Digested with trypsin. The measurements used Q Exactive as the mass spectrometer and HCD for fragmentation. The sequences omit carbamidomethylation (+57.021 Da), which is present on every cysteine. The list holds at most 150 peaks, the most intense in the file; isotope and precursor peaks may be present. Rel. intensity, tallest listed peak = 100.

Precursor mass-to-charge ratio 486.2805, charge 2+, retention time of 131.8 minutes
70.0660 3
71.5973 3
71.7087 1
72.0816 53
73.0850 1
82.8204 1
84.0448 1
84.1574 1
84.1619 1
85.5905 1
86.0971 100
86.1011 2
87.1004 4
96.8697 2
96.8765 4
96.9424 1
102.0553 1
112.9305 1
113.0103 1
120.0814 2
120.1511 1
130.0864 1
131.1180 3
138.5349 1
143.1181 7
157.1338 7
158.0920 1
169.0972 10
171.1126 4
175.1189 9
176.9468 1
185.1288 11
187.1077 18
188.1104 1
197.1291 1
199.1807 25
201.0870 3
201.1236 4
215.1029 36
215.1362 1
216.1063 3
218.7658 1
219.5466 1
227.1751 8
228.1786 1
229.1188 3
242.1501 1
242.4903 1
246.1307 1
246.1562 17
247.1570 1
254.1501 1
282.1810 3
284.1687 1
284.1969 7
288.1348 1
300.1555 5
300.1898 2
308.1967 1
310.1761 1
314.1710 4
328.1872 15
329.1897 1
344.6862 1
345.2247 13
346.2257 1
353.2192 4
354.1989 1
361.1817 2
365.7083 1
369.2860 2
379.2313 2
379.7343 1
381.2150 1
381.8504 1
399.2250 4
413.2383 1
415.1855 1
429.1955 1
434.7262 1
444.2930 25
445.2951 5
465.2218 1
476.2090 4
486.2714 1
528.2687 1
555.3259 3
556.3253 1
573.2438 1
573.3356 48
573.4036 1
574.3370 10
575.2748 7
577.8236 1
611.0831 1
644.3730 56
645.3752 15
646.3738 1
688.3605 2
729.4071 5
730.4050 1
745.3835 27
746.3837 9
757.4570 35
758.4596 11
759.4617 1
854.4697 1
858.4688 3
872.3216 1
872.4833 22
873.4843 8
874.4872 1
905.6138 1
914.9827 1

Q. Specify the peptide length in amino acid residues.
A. 9 residues long.

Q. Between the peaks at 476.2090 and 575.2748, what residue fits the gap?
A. A gap of 99.0658 fits valine (V), residue mass 99.0684.

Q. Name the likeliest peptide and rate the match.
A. LLGLVDDAR (firm)

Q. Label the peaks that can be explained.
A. y1 = 175.1189; y2 = 246.1562; y3 = 361.1817; y4 = 476.2090; y5 = 575.2748; y6 = 688.3605; y6²⁺ = 344.6862; y7 = 745.3835; y8 = 858.4688; b2 = 227.1751; b3 = 284.1969; y1-NH3 = 158.0920; a2 = 199.1807; internal-LG-CO = 143.1181; internal-LG = 171.1126; internal-VD-CO = 187.1077; internal-VD = 215.1029; internal-LVD = 328.1872; immonium V = 72.0816; immonium L/I = 86.0971; immonium V M+1 = 73.0850; immonium L/I M+1 = 87.1004; internal-VD-CO M+1 = 188.1104; internal-VD M+1 = 216.1063; b2 M+1 = 228.1786; y2 M+1 = 247.1570; internal-LVD M+1 = 329.1897; y7 M+1 = 746.3837

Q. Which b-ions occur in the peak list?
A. b2 and b3.